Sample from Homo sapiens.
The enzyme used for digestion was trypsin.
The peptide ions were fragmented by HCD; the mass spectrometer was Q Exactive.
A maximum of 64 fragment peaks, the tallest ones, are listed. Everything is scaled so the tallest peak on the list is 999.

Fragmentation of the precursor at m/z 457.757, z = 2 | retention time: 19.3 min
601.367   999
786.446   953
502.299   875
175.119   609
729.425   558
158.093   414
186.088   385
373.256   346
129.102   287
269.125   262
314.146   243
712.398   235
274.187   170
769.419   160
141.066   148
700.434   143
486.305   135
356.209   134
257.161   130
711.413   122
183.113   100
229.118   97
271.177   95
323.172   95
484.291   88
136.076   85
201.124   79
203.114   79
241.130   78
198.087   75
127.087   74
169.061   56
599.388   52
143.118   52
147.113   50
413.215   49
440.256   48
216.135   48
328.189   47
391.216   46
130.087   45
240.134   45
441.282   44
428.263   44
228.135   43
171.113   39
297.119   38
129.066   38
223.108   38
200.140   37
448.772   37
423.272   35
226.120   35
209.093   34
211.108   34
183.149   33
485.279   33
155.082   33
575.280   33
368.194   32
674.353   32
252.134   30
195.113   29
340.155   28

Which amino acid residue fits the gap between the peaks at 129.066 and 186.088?
The gap amounts to 57.022; the matching residue is glycine (G) at residue mass 57.021.

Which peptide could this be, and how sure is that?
{"[+57.0215]-AGQVEVVR": "90%"}

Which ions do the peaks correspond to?
y5 (601.37), y7 (786.45), y4 (502.30), y1 (175.12), y6 (729.43), a2 (158.09), b2 (186.09), y3 (373.26), b3 (314.15), y6-NH3 (712.40), y2 (274.19), y7-NH3 (769.42), y6-H2O^2 (356.21), y2-NH3 (257.16), y6-H2O (711.41), VE internal (229.12), y4-H2O (484.29), VE-CO internal (201.12), b4 (413.22), VEV internal (328.19), QV internal (228.14), b3-NH3 (297.12), b1 (129.07), QV-CO internal (200.14), VE-H2O internal (211.11)